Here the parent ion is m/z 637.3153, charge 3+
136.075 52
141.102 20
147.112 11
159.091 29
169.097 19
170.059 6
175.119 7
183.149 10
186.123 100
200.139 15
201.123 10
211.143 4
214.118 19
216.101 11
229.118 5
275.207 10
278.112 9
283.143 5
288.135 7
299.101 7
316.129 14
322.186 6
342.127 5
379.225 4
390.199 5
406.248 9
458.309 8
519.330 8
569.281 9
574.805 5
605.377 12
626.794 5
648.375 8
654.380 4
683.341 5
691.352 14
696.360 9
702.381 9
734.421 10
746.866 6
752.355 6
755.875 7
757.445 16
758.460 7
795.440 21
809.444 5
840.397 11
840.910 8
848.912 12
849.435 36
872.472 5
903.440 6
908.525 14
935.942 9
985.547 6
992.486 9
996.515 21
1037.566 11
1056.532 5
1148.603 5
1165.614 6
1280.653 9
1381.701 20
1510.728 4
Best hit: NVWETDQELFELMKK
Certainty: 99%
Runners-up: none close
Modifications: none
Mass error: -2.7 ppm
Intensity explained: 48%
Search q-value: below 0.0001
Fragment assignments: 186.123 a2 | 159.091 immonium W | 795.440 y6 | 1381.701 y11 | 214.118 b2 | 316.129 int. WE | 691.352 y11^2+ | 908.525 y7 | 848.912 y13^2+ | 147.112 y1 | 1037.566 y8 | 840.397 y13-NH3^2+ | 275.207 y2 | 406.248 y3 | 1280.653 y10 | 519.330 y4 | 648.375 y5 | 288.135 int. WE-CO | 755.875 y12^2+ | 1165.614 y9 | 746.866 y12-H2O^2+ | 574.805 y9-NH3^2+ | 390.199 int. ELF | 1148.603 y9-NH3 | 1510.728 y12
Probably mixed in: DIKPQNLLLDPETGILK [z=3] - 229.118 b2 | 696.360 b6 | 757.445 y7 | 809.444 b7 | 872.472 y8 | 985.547 y9

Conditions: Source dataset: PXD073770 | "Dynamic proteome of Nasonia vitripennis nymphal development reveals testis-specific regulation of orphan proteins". Organism: Nasonia vitripennis. The protease used was trypsin. Run on Q Exactive HF.